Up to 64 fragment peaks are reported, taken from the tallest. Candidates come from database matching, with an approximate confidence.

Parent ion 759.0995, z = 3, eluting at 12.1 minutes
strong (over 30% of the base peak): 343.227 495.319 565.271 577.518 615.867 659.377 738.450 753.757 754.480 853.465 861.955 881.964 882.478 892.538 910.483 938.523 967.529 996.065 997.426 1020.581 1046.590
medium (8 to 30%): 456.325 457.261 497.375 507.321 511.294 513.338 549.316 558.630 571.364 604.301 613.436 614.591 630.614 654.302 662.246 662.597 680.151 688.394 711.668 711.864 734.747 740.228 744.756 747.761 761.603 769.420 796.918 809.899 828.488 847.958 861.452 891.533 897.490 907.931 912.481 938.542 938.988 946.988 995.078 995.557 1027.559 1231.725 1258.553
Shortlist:
1. (cam)-KTLLGPAYGSPIEHAQVLPVK (35%)
2. K(cam)TLLGPAYGSPIEHAQVLPVK (15%)
3. other (50%)
Observed mass: 2274.277 Da
Assigned peaks under the best match: 853.47 -> y16 2+ | 343.23 -> y3 | 1020.58 -> y9 | 754.48 -> y7 | 495.32 -> b4-H2O | 615.87 -> y11 2+ | 659.38 -> y12 2+ | 881.96 -> y17 2+ | 938.52 -> y18 2+ | 910.48 -> b17 2+ | 738.45 -> b7 | 995.08 -> y19 2+ | 796.92 -> b15 2+ | 891.53 -> y8 | 513.34 -> b4 | 769.42 -> y14 2+ | 1027.56 -> b10-H2O | 456.33 -> y4

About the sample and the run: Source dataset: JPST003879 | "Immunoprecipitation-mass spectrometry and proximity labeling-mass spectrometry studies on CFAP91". The specimen is from Mus musculus. Peptides were produced with trypsin as the protease.